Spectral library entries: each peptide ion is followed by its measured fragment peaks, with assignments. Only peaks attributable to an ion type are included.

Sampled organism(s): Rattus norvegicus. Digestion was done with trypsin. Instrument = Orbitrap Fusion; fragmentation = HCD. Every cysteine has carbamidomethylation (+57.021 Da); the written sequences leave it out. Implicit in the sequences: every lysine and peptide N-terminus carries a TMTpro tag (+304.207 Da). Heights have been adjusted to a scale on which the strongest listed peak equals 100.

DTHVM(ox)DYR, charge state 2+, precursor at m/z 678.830
136.076 3 imm(Y)
158.092 2 y1-NH3
175.119 10 y1
239.114 3 internal-TH
305.214 3 intact tag
321.156 8 y2-NH3
338.182 100 y2
379.212 3 b4²⁺
420.241 13 b1
453.209 2 y3
510.243 2 b6²⁺
521.289 5 b2
536.246 4 y4-CH4SO
630.352 6 a3
646.831 38 precursor-CH4SO²⁺
658.347 10 b3
729.421 11 a4
757.417 5 b4
772.373 2 y6-CH4SO
873.421 19 y7-CH4SO
937.419 2 y7
955.480 13 b6-CH4SO
Match probability: 0.99

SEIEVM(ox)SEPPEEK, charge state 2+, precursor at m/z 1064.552
305.214 16 intact tag
392.246 12 b1
451.320 24 y1
493.294 6 a2
521.289 26 b2
580.362 12 y2
606.378 8 a3
634.373 18 b3
674.348 4 y9-H2O²⁺
709.404 5 y3
735.421 7 a4
763.415 39 b4
806.457 17 y4
834.489 14 a5
862.483 22 b5
885.497 4 y5-H2O
903.510 100 y5
945.521 10 b6-CH4SO
1009.518 6 b6
1014.542 6 y6-H2O
1032.553 24 y6
1096.551 5 b7
1119.584 6 y7
1161.594 14 b8-CH4SO
1202.620 4 y8-CH4SO
1225.593 9 b8
Match probability: 0.99

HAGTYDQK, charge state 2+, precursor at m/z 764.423
305.214 37 intact tag
414.278 59 a1
442.273 100 b1
451.320 34 y1
485.315 12 a2
513.310 44 b2
561.367 8 y2-H2O
562.352 19 y2-NH3
570.332 20 b3
579.378 66 y2
643.385 8 a4
653.368 9 b4-H2O
671.379 19 b4
694.404 21 y3
755.418 9 precursor-H2O²⁺
806.447 7 a5
834.442 11 b5
857.468 17 y4
931.455 12 b6-H2O
949.469 58 b6
958.514 7 y5
1015.536 31 y6
1077.526 15 b7
1086.574 42 y7
Match probability: 0.99